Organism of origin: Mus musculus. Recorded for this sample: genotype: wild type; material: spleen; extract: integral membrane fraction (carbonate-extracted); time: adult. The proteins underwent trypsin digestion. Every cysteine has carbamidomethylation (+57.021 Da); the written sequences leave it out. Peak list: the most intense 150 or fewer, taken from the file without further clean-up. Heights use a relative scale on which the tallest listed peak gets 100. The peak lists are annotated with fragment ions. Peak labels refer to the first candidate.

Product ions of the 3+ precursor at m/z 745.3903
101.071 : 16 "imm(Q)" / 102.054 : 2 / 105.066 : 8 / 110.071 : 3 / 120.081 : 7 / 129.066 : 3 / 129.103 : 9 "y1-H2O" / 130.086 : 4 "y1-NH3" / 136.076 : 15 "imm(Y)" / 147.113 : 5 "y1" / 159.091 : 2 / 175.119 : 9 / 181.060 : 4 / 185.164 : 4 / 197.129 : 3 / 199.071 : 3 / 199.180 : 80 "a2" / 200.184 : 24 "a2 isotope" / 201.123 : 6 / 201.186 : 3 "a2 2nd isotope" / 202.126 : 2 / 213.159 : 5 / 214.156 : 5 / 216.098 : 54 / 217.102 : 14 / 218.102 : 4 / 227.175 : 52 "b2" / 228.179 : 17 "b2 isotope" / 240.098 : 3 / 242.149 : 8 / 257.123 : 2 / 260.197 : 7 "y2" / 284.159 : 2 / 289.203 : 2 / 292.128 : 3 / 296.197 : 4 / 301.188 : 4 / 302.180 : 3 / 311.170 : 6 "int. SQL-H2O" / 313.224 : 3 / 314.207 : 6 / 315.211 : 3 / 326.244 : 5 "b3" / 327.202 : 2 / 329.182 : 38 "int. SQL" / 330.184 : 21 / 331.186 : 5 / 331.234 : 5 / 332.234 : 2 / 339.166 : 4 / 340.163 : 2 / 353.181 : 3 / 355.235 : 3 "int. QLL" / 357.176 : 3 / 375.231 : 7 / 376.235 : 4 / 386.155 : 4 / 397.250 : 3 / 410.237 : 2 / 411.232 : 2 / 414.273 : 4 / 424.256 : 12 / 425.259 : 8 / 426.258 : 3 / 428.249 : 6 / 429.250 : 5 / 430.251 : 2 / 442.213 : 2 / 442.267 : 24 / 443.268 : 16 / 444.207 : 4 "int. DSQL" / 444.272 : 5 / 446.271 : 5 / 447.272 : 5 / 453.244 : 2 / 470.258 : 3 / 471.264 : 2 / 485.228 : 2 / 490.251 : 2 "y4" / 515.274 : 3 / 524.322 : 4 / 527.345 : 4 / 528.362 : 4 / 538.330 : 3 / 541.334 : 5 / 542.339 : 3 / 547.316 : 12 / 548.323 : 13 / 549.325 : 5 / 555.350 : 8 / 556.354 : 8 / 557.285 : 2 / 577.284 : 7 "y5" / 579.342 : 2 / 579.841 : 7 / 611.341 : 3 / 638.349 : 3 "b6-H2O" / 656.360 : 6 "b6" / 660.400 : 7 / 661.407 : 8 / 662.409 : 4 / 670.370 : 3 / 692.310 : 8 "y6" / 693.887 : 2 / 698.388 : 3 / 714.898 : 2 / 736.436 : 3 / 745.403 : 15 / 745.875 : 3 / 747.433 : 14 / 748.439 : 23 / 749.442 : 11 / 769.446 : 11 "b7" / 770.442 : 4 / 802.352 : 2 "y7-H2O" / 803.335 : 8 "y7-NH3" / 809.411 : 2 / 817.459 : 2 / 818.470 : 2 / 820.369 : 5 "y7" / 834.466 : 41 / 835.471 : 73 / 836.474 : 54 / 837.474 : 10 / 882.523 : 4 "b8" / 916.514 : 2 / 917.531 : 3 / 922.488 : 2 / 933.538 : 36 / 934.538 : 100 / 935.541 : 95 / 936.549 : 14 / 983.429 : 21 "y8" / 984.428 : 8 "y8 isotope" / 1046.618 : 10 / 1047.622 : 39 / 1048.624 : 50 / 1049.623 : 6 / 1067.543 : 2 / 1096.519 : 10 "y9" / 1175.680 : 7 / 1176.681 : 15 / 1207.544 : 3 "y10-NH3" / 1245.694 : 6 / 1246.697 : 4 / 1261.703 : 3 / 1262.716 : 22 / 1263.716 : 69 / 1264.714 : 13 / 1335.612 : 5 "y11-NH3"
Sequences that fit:
1) LLVDSQLLQQLYQDSDDLK (0.99)
Elemental formula: C98H160N24O35 | Monoisotopic mass: 2233.1478 Da | Explained intensity: 24% | Cleavages seen: 13 of 18 | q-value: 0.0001 | Protein: Spectrin alpha chain, erythrocytic 1 (Spta1, P08032) | Location: 575-593 | Observed mass: 2233.149 Da | Stretches of unproven order: D4-Q6
Further peaks fit a co-eluting peptide: LISQIVSSITASLR [z=2] - y1 175.119, b3 314.207, b4 442.267, y4 446.271, y5 547.316, b5 555.350, y6 660.400, y7 747.433, y8 834.466, y9 933.538, y10 1046.618